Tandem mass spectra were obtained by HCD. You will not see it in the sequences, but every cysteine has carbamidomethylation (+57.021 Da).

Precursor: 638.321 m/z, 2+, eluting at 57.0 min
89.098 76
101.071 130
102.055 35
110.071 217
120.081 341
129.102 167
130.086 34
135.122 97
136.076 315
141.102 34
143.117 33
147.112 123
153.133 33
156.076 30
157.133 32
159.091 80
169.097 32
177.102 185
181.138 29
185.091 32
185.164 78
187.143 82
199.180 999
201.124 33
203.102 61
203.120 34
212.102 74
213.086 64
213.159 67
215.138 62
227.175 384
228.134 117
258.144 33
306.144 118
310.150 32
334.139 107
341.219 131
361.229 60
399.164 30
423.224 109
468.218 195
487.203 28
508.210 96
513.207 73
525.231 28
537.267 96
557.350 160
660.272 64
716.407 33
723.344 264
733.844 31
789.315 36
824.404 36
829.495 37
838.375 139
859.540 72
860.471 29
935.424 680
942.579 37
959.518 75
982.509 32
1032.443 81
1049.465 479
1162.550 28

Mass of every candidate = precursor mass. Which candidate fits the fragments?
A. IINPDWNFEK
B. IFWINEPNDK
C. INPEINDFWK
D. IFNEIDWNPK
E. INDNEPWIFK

A (IINPDWNFEK). In terms of matched b and y ions, the counts are 12 for A, 2 for B, 3 for C, 2 for D and 3 for E.

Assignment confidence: high, 99%
Peaks accounted for: imm. E at 102.055 | imm. F at 120.081 | y1-H2O at 129.102 | y1-NH3 at 130.086 | y1 at 147.112 | imm. W at 159.091 | int(PD-CO) at 185.091 | a2 at 199.180 | int(NP) at 212.102 | int(PD) at 213.086 | b2 at 227.175 | int(IN) at 228.134 | y2-H2O at 258.144 | b3 at 341.219 | int(PDW) at 399.164 | y3 at 423.224 | y7^2 at 468.218 | int(NPDW) at 513.207 | y8^2 at 525.231 | y4 at 537.267 | int(PDWNF) at 660.272 | y5 at 723.344 | int(PDWNFE) at 789.315 | y6 at 838.375 | y7 at 935.424 | y8-NH3 at 1032.443 | y8 at 1049.465 | y9 at 1162.550